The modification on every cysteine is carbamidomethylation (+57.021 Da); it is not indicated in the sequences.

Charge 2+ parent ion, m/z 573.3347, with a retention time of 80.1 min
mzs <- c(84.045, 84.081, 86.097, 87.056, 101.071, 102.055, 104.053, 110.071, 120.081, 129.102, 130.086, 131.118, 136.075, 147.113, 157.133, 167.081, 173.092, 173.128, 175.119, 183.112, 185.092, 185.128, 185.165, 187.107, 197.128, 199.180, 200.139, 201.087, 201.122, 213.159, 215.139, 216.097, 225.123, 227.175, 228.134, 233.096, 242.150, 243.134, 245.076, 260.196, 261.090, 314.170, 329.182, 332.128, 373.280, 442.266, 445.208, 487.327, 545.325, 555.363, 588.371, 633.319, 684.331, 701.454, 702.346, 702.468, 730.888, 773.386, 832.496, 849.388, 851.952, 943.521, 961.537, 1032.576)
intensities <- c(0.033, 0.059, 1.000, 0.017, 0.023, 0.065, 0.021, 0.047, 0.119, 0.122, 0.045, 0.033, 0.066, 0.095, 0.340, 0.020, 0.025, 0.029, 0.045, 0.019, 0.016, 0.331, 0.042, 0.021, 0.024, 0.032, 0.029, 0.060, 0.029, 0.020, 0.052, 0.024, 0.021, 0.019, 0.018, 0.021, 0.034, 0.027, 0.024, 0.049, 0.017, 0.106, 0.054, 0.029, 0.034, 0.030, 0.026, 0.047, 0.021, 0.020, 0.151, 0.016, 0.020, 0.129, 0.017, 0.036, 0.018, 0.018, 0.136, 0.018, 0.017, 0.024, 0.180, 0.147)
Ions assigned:
imm(E-H2O) 84.045
imm(K-NH3) 84.081
imm(L/I) 86.097
imm(N) 87.056
imm(E) 102.055
imm(M) 104.053
y1-H2O+ 129.102
y1-NH3+ 130.086
y1+ 147.113
a2+ 157.133
int(AE-CO) 173.092
b2+ 185.128
int(LT-H2O) 197.128
int(LL-CO) 199.180
int(NL-CO) 200.139
int(AE) 201.087
int(LT) 215.139
int(TN) 216.097
int(LL) 227.175
int(NL) 228.134
int(EM-CO) 233.096
y2+ 260.196
int(EM) 261.090
b3+ 314.170
int(LTN) 329.182
int(AEM) 332.128
y3+ 373.280
int(LTNL) 442.266
b4+ 445.208
y4+ 487.327
y5+ 588.371
y6+ 701.454
b7+ 773.386
y7+ 832.496
y8-H2O+ 943.521
y8+ 961.537
y9+ 1032.576
Suggested sequence: IAEMLTNLLK 99%
PTMs: none; Mass error: +2.0 ppm; Intensity explained: 82%; Cleavages seen: 9 of 9; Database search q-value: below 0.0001; Measured neutral mass: 1144.655 Da; Order not fixed by the main ion series: none

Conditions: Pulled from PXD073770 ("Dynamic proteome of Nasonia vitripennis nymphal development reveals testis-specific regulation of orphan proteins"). Taxonomy: Nasonia vitripennis. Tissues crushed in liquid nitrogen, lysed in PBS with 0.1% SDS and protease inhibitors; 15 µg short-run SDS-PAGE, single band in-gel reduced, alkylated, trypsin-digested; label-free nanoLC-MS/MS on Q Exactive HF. Digested with trypsin. The instrument in this experiment was Q Exactive HF.